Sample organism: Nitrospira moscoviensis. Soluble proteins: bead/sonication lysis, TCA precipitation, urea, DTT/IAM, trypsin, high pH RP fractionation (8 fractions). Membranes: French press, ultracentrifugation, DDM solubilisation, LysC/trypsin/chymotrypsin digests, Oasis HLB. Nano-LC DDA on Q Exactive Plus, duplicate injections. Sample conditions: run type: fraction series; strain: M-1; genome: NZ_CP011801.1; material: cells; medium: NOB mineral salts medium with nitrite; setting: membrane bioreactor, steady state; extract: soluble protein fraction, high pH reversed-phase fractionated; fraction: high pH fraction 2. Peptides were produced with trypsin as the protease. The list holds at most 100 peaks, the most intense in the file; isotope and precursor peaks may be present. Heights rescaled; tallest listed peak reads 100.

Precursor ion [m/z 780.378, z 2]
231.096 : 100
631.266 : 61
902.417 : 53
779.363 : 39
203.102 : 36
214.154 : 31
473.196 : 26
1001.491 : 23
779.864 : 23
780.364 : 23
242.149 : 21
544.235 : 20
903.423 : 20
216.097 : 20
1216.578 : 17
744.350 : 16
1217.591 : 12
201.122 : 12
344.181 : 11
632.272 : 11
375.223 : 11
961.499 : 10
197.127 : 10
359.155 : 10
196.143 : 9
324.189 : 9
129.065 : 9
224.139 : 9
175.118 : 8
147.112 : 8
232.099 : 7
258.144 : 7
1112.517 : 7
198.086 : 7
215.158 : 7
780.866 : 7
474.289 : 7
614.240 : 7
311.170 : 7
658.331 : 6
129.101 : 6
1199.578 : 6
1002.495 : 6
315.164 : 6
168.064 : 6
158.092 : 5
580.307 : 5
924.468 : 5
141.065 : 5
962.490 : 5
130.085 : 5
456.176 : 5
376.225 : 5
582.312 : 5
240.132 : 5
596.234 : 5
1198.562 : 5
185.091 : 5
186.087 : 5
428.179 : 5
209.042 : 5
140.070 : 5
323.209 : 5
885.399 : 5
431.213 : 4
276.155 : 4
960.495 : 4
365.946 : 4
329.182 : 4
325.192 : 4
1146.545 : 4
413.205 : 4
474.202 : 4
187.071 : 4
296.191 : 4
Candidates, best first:
1) TEISQVGTISANN[Ammonia-loss]DK	0.55
2) TEISQVGTISAN[Ammonia-loss]NDK	0.15
Same sequence; the site is what is uncertain.
Observed mass: 1558.741 Da
Annotated peaks for the first candidate: 231.096 (b_2); 631.266 (y_6); 902.417 (y_9); 203.102 (a_2); 473.196 (y_4); 1001.491 (y_10); 544.235 (y_5); 903.423 (y_9 isotope); 216.097 (internal SQ); 1216.578 (y_12); 744.350 (y_7); 1217.591 (y_12 isotope); 201.122 (internal IS); 344.181 (b_3); 632.272 (y_6 isotope); 359.155 (y_3); 147.112 (y_1); 232.099 (b_2 isotope); 258.144 (internal VGT); 1112.517 (y_11-NH3); 198.086 (internal SQ-H2O); 614.240 (y_6-NH3); 311.170 (internal ISQ-H2O); 658.331 (b_6); 129.101 (y_1-H2O); 1002.495 (y_10 isotope); 315.164 (internal SQV); 158.092 (internal AN-CO); 130.085 (y_1-NH3); 456.176 (y_4-NH3); 240.132 (internal VGT-H2O); 1198.562 (y_12-H2O); 186.087 (internal AN); 885.399 (y_9-NH3); 431.213 (b_4); 329.182 (internal ISQ); 413.205 (b_4-H2O); 474.202 (y_4 isotope)